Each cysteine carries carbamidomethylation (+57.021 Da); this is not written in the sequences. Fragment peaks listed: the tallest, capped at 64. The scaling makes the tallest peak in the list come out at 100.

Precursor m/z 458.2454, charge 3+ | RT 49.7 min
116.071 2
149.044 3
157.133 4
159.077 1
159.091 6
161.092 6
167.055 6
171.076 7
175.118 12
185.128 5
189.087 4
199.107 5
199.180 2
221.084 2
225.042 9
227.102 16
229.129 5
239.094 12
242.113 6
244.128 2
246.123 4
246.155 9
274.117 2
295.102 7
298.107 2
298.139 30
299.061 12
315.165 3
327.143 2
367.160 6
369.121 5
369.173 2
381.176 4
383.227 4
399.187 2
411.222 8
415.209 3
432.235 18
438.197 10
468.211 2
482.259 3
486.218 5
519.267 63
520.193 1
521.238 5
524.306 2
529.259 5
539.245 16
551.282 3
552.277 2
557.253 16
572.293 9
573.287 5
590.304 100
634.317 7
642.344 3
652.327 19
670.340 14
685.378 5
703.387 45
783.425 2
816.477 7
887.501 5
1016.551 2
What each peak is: 157.133: internal AL-CO, 159.077: internal SA, 159.091: imm(W), 161.092: a2, 171.076: b2-H2O, 175.118: y1, 185.128: internal AL, 189.087: b2, 199.107: internal PE-CO, 227.102: internal PE, 229.129: y2-NH3, 242.113: b3-H2O, 246.123: internal SW-CO, 246.155: y2, 274.117: internal SW, 298.139: internal APE, 411.222: internal PEAL, 415.209: y3-NH3, 432.235: y3, 468.211: b5-H2O, 486.218: b5, 519.267: y4, 524.306: internal PEALL, 529.259: a6, 539.245: b6-H2O, 557.253: b6, 572.293: y5-H2O, 590.304: y5, 642.344: a7, 652.327: b7-H2O, 670.340: b7, 685.378: y6-H2O, 703.387: y6, 783.425: b8, 816.477: y7, 887.501: y8, 1016.551: y9
Possible sequences:
1. TSAPEALLASWAR	99%
Mods: none; Chemical formula: C61H97N17O19; Calculated monoisotopic mass: 1371.7147 Da; Error: -0.2 ppm; Explained intensity: 80%; Bonds covered: 10 of 12; Source protein: Developmental pluripotency-associated protein 4 (DPPA4, Q7L190); Species: Homo sapiens; Precursor neutral mass: 1371.714 Da

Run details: Biological source: Homo sapiens. Fragmentation was carried out by HCD.